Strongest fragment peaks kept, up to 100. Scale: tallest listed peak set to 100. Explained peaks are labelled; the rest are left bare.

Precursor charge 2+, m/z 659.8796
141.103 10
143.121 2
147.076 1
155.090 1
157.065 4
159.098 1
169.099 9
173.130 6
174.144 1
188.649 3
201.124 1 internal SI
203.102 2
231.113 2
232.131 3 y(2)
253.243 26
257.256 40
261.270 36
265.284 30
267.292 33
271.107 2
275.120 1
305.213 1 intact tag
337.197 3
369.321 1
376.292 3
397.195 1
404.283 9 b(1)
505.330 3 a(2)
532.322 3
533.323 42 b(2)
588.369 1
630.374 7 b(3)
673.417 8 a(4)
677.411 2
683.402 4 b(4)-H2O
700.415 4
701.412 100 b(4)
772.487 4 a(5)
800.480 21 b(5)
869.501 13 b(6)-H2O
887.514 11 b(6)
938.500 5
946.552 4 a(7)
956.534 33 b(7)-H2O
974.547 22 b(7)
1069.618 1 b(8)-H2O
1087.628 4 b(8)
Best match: (tmtpro)-VEPAVSSIVN
Match confidence: 99%
Mods: a TMTpro tag on the N-terminus | Calculated monoisotopic mass: 1317.7465 Da | Share of listed intensity explained: 55% | Observed mass: 1317.745 Da | Cleavage: one end was not made by the enzyme

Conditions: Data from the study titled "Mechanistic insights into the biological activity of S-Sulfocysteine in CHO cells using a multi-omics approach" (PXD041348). The sample analysed here came from Cricetulus griseus. Conditions of this sample: run type: fraction series; strain: CHO-K1 GS; material: cells; extract: tryptic peptides, high pH reversed-phase fraction; fraction: fraction 2. The protease used was trypsin. Mass spectrometer used: timsTOF Pro.